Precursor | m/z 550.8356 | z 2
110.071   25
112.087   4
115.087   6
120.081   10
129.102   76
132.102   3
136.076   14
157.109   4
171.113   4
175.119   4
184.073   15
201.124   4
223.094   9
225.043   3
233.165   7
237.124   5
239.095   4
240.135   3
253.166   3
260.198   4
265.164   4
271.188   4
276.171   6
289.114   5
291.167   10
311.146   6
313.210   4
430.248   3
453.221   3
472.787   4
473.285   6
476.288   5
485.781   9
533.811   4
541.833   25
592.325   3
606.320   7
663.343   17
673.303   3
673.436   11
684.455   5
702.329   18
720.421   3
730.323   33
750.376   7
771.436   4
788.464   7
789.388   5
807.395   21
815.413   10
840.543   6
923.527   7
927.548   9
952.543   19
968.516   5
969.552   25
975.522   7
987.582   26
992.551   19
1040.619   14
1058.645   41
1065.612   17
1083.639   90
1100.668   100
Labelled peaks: 112.087 = imm(R-NH3) | 132.102 = y1 | 260.198 = y2 | 313.210 = b2 | 472.787 = y8²⁺ | 476.288 = b8-H2O²⁺ | 541.833 = parent-H2O²⁺ | 673.436 = y6 | 771.436 = y7-NH3 | 788.464 = y7 | 952.543 = b8-NH3 | 1100.668 = parent
Best candidate: RRDARSVKL (confidence 0.90)
Modified residues: none
Chemical formula: C45H85N19O13
Intensity explained: 23%
Cleavages seen: 5 of 8
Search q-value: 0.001
Source protein: Arf-GAP with Rho-GAP domain, ANK repeat and PH domain-containing protein 3 (ARAP3, Q8WWN8)
Protein's organism: Homo sapiens
Order taken from the database: A4-V7

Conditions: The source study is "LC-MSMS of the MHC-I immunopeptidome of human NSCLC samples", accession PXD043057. Sample from Homo sapiens. Conditions of this sample: material: lung tumor tissue; clinical group: non-small cell lung carcinoma; extract: MHC class I immunoprecipitation (W6/32), eluted peptides. No protease was used to prepare these peptides. The measurements were made on orbitrap.